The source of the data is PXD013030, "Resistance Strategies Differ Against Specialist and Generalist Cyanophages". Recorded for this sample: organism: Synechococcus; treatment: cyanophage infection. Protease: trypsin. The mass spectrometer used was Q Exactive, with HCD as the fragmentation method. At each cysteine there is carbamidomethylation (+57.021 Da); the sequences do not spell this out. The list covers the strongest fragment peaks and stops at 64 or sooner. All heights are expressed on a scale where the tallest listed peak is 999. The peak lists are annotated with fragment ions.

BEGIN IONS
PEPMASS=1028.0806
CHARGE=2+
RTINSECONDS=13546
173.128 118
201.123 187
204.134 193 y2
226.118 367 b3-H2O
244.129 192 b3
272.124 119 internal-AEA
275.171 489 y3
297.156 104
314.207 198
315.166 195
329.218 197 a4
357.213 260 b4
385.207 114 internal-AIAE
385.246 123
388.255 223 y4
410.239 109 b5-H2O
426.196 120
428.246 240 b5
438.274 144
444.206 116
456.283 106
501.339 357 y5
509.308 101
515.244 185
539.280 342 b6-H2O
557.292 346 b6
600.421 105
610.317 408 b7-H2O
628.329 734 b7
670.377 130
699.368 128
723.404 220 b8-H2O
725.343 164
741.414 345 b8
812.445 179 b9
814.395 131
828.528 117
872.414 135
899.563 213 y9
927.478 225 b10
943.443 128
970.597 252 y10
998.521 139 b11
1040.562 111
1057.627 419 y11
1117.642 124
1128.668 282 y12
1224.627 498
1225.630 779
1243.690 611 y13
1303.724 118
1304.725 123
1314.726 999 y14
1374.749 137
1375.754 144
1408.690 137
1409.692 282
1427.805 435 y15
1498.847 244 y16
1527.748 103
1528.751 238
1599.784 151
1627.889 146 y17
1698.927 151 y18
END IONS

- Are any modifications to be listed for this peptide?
  None.

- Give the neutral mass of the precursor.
  2054.147 Da, which is the difference m/z − 1.00728 multiplied by 2.

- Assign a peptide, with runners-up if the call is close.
  ATAIAEAIADASAADLVLIAGK (prob. 0.90)

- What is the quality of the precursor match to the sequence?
  That is an error of +10.1 ppm, since the calculated m/z is 1028.0702.

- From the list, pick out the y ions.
  y2, y3, y4, y5, y9, y10, y11, y12, y13, y14, y15, y16, y17 and y18.